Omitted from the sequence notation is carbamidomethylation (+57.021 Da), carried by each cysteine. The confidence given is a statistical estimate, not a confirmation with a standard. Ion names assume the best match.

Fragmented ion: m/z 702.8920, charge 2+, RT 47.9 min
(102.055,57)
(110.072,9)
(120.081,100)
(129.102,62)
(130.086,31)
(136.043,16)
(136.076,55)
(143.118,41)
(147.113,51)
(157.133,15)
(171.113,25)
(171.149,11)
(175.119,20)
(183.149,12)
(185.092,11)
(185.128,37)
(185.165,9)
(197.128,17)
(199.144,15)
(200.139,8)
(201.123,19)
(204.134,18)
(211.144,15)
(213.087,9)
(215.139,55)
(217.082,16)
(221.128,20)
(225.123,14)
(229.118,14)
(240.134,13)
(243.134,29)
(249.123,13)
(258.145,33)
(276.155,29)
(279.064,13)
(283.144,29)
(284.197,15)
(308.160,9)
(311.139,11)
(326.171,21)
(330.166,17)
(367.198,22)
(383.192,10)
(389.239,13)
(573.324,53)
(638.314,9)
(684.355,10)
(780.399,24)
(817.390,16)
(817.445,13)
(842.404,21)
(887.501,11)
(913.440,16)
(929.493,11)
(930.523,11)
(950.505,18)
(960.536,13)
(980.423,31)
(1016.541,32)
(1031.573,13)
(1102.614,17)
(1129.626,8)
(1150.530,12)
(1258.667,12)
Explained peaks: 102.055 = Imm-E, 120.081 = Imm-F, 129.102 = y1-H2O+, 130.086 = y1-NH3+, 147.113 = y1+, 258.145 = y2-H2O+, 276.155 = y2+, 389.239 = y3+, 887.501 = b7+, 1016.541 = b8+, 1129.626 = b9+, 1258.667 = b10+
Match: LRFDILEEIEK, probability 90%
Modified residues: none | Chemical formula: C64H105N15O20 | Monoisotopic mass: 1403.7660 Da | Precursor mass error: +2.4 ppm | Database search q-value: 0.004 | Protein match: Fructose-bisphosphate aldolase (Cthe_0349, A3DCA8) | Residues: 191-201

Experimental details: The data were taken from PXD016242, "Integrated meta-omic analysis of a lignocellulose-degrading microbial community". The sample: organism: SEM1b microbial consortium (Ruminiclostridium thermocellum, Coprothermobacter proteolyticus, Methanothermobacter thermautotrophicus and others); material: cells from culture; medium: spruce cellulose medium; time: 23 h. Enzymatic digestion was performed using trypsin. MS instrument: Q Exactive | fragmentation: HCD.